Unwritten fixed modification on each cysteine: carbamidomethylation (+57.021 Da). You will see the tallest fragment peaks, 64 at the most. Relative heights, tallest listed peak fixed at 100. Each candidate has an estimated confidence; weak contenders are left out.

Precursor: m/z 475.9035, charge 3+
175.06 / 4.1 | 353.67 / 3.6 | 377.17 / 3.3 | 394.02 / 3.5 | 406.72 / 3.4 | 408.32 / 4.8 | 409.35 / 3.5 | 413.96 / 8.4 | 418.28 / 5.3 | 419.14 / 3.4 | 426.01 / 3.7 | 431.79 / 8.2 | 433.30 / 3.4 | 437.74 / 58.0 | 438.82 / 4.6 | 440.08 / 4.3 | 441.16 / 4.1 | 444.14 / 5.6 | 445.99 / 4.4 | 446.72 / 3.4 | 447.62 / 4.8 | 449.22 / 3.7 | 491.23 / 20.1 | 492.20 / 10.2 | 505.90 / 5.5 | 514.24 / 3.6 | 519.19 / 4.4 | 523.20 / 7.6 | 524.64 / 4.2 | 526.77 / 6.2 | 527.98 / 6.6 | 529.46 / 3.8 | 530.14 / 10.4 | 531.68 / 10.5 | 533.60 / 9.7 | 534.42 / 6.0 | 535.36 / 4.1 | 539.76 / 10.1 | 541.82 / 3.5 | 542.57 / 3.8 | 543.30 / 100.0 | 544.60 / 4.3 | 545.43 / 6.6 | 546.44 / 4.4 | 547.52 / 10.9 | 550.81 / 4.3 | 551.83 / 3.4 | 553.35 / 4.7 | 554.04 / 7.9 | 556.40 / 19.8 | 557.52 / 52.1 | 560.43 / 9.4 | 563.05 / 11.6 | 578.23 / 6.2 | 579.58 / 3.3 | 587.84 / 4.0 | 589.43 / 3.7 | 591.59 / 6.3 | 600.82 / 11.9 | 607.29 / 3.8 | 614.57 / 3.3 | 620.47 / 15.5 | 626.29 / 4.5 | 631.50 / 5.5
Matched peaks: y1 +R = 175.06; y3 +SD = 377.17; y4 +N = 491.23; y9++ = 556.40; y10++ +K = 620.47; y10+++ = 413.96; y11+++ +A = 437.74; b4 = 444.14; b5 +Y = 607.29
Suggested sequence: DAKEYISKNSDR, confident, 99%
Mods: none | Calculated mass: 1424.6896 Da | Matched intensity: 24% | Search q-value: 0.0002 | Species: Schizosaccharomyces pombe

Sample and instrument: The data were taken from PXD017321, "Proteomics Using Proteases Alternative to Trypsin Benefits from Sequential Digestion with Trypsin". Species sampled: Schizosaccharomyces pombe OY26. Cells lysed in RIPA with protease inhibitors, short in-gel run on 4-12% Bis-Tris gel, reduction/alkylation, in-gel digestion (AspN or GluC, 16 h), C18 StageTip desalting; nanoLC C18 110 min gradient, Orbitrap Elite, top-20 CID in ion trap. Conditions of this sample: strain: oy26; material: whole cell lysate; extract: in-gel digest with AspN. Enzyme used for proteolysis: Asp-N. Instrument used: LTQ Orbitrap Elite. Fragmentation used: CID. Fragment tolerance: 0.5 m/z.